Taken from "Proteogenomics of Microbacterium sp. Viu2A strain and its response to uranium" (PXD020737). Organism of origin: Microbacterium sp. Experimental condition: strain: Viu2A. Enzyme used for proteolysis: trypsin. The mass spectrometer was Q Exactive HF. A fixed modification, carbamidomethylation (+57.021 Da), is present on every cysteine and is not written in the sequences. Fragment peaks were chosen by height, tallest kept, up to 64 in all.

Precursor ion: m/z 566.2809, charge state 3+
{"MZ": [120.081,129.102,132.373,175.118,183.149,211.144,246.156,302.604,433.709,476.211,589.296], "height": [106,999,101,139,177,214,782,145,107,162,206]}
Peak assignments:
- y1, 175.118
- y2, 246.156
- b7²⁺, 433.709
- y4, 476.211
- y5, 589.296
Proposed sequence: DTHRQLDEIIDDAR, good
PTMs: none
Calculated mass: 1695.8176 Da
Explained intensity: 45%
Measured neutral mass: 1695.821 Da